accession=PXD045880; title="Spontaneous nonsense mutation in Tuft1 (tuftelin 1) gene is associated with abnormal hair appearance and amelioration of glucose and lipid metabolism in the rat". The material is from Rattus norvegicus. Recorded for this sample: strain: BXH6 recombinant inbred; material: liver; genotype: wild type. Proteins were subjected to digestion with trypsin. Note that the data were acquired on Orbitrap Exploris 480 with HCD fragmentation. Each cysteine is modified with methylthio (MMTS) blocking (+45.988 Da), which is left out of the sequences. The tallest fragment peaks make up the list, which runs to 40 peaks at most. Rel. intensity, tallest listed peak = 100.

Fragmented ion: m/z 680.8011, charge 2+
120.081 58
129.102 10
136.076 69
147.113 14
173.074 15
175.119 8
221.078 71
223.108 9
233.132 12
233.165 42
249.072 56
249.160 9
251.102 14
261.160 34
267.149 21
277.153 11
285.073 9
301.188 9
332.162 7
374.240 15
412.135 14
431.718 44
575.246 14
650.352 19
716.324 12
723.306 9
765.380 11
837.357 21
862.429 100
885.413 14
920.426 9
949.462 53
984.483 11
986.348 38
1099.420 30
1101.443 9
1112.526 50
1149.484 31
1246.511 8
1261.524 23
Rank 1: VCYSPDFENLK, confident, 99%
Error: +2.7 ppm | Matched intensity: 63% | Bond coverage: 8 of 10 | Precursor neutral mass: 1359.588 Da | Order not shown by the fragments: F7-E8, N9-L10
Assignments:
120.081,immonium F
129.102,y1-H2O
136.076,immonium Y
147.113,y1
221.078,a2
223.108,int(YS-CO)
249.072,b2
251.102,int(YS)
374.240,y3
412.135,b3
431.718,y7 2+
650.352,y5
716.324,int(PDFENL)
765.380,y6
862.429,y7
949.462,y8
1112.526,y9
1261.524,y10